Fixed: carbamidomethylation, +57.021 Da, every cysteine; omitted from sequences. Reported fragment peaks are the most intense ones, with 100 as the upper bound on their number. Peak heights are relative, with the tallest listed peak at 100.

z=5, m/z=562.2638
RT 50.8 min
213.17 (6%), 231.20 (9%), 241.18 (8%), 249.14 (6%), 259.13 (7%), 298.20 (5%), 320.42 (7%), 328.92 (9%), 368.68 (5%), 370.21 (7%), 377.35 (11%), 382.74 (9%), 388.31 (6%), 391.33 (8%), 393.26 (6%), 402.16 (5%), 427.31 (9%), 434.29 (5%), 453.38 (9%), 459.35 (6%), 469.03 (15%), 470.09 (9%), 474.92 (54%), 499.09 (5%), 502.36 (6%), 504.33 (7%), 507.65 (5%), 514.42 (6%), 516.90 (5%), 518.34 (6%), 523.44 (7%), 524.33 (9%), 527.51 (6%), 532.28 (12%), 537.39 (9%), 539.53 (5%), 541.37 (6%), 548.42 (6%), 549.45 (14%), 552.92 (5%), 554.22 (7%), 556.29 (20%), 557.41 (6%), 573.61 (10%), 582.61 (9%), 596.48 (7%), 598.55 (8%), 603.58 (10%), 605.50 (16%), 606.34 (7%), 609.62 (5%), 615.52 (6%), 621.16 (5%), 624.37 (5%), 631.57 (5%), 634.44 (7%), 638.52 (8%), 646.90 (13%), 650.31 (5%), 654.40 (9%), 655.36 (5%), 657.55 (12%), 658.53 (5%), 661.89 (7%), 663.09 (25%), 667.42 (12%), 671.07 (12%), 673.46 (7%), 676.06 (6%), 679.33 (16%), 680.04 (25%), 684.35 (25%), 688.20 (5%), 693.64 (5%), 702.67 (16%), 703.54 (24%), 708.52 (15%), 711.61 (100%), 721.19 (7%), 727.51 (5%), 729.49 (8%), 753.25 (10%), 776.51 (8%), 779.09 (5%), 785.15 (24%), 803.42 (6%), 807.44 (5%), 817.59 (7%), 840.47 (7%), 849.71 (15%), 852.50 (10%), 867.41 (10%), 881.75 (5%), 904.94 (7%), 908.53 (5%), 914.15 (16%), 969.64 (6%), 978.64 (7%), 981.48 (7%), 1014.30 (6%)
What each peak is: 474.92 -> y12+++, 502.36 -> y4+, 537.39 -> b4+, 605.50 -> y10++, 663.09 -> y11++, 684.35 -> b5+, 711.61 -> y12++, 785.15 -> y13++, 849.71 -> y14++, 852.50 -> b7+, 867.41 -> y7+, 914.15 -> y15++, 981.48 -> b8+
Peptide call: YKMNFPAEEEFPDLTKHNNHM(+15.99)AK - 98%
Molecular formula: C124H183N33O38S2 | Monoisotopic mass: 2806.2843 Da | Cleavages seen: 11 of 22 | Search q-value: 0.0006 | Protein match: Creatine kinase M-type (CKM, A0A6J0T6F6) | Protein positions: 10-32 | Order not fixed by the main ion series: Y1-N4, P6-A7, L14-K16, H17-N19, H20-K23

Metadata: The origin of the sample is Pogona vitticeps. Proteins were cut into peptides with trypsin. Mass spectrometer: Orbitrap Fusion Lumos. Fragment masses are of low resolution, good to about 0.5 m/z.